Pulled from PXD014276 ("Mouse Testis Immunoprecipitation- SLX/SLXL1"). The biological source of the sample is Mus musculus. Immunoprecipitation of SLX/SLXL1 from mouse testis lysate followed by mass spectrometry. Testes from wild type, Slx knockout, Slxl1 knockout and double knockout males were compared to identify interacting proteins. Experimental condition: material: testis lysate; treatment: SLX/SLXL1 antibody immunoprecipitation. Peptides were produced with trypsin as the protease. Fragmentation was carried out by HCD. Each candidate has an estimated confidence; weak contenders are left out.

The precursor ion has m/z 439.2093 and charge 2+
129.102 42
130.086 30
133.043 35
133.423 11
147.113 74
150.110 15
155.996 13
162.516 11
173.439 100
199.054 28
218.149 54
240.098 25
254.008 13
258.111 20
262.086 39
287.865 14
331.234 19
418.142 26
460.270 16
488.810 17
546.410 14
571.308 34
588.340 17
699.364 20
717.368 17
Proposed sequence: C[Carbamidomethyl]EQELAK
Match confidence: secure, 99%
Alternative assignments: -
PTMs: carbamidomethylation on C1 | Formula: C35H60N10O14S | Theoretical neutral mass: 876.4011 Da | Error: +3.3 ppm | Matched intensity: 67% | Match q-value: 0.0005 | Protein: Sperm surface protein Sp17 (Spa17, Q62252) | Order taken from the database: none
Assigned peaks:
m/z 147.113: y(1)
m/z 218.149: y(2)
m/z 129.102: y(1)-H2O
m/z 262.086: a(2)
m/z 133.043: a(1)
m/z 571.308: y(5)-NH3
m/z 130.086: y(1)-NH3
m/z 418.142: b(3)
m/z 240.098: internal EQ-H2O
m/z 699.364: y(6)-H2O
m/z 258.111: internal EQ
m/z 331.234: y(3)
m/z 588.340: y(5)
m/z 717.368: y(6)
m/z 460.270: y(4)